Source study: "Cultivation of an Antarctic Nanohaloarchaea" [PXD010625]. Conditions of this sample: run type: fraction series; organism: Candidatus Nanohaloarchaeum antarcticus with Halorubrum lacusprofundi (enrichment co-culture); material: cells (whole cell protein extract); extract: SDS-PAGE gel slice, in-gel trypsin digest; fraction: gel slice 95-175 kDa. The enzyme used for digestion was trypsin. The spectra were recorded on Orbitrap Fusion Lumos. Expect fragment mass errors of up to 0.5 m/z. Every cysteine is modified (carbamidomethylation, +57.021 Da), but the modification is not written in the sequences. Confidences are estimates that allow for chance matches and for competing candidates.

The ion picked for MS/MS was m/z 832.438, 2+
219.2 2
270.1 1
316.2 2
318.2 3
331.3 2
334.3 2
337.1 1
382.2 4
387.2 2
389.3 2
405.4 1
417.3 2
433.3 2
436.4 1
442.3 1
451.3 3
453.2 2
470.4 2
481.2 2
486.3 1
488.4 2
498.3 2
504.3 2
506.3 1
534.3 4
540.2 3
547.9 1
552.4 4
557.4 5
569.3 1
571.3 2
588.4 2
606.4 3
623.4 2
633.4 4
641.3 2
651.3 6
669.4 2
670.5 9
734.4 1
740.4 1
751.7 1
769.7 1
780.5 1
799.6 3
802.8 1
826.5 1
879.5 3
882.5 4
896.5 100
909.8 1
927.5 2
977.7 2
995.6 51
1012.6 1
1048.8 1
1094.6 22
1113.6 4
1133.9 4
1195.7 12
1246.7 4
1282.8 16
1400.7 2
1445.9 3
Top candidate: FAYSTVVPELPEGVR, 0.99
Calculated mass: 1662.8617 Da | Backbone bonds with an ion: 10 of 14 | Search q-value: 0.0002 | Precursor neutral mass: 1662.861 Da | Residues the ladder does not order: F1-A2, P11-E12, G13-R15
What each peak is:
219.2 2 b(2)
270.1 1 ?
316.2 2 ?
318.2 3 ?
331.3 2 y(3)
334.3 2 ?
337.1 1 ?
382.2 4 b(3)
387.2 2 ?
389.3 2 ?
405.4 1 ?
417.3 2 ?
433.3 2 ?
436.4 1 ?
442.3 1 ?
451.3 3 b(4)-H2O
453.2 2 ?
470.4 2 ?
481.2 2 ?
486.3 1 ?
488.4 2 ?
498.3 2 ?
504.3 2 ?
506.3 1 ?
534.3 4 ?
540.2 3 y(5)-NH3
547.9 1 ?
552.4 4 b(5)-H2O
557.4 5 y(5)
569.3 1 ?
571.3 2 ?
588.4 2 ?
606.4 3 ?
623.4 2 ?
633.4 4 ?
641.3 2 ?
651.3 6 b(6)-H2O
669.4 2 b(6)
670.5 9 y(6)
734.4 1 ?
740.4 1 ?
751.7 1 ?
769.7 1 ?
780.5 1 ?
799.6 3 y(7)
802.8 1 ?
826.5 1 ?
879.5 3 y(8)-NH3
882.5 4 ?
896.5 100 y(8)
909.8 1 ?
927.5 2 ?
977.7 2 y(9)-H2O
995.6 51 y(9)
1012.6 1 ?
1048.8 1 ?
1094.6 22 y(10)
1113.6 4 ?
1133.9 4 ?
1195.7 12 y(11)
1246.7 4 ?
1282.8 16 y(12)
1400.7 2 ?
1445.9 3 y(13)